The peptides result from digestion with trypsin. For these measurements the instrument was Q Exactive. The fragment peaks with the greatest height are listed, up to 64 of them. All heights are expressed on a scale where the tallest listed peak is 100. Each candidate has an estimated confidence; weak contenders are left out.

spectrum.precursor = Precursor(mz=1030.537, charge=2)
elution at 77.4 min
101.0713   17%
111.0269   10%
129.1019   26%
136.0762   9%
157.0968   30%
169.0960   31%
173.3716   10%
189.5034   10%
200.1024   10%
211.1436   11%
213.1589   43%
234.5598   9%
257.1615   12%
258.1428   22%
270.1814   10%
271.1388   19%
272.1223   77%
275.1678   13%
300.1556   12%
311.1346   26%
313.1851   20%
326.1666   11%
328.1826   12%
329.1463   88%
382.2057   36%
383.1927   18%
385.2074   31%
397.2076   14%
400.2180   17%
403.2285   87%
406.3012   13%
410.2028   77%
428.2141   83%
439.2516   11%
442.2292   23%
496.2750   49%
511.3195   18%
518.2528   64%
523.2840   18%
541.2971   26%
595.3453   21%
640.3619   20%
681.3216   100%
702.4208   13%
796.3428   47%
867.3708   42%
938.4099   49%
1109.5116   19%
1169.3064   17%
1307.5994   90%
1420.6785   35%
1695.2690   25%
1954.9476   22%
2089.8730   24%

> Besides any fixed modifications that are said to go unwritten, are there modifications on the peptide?
Yes, the peptide bears deamidation on N18.

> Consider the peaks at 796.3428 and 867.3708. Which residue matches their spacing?
Gap: 71.0280 | Match: alanine (A) | Residue mass: 71.0371

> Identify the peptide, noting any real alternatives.
VGVGDVLIGAAAVAADYN(+0.98)GAQK
Posterior probability: 0.90
Other contenders: VGVGDLVIGAAAVAADYN(+0.98)GAQK, 0.05

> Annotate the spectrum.
y6 681.3216, y14 1307.5994, y4 403.2285, b5 428.2141, b5-H2O 410.2028, int VGD 272.1223, y5 518.2528, y9 938.4099, y7 796.3428, int VL 213.1589, y8 867.3708, y15 1420.6785, int GDVL 385.2074, b2 157.0968, a2 129.1019, y2-NH3 258.1428, b4 313.1851, b7 640.3619, int GAAA 271.1388, a5 400.2180, immonium Q 101.0713, y2 275.1678, y2-H2O 257.1615, int DVL 328.1826, int AQ 200.1024, immonium Y 136.0762

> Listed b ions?
b2, b4, b5 and b7.

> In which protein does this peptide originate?
4-hydroxybutyryl-CoA dehydratase/vinylacetyl-CoA-Delta-isomerase (HMPREF9195_01869, A0AA87NQI7, Treponema medium), residues 301 to 322.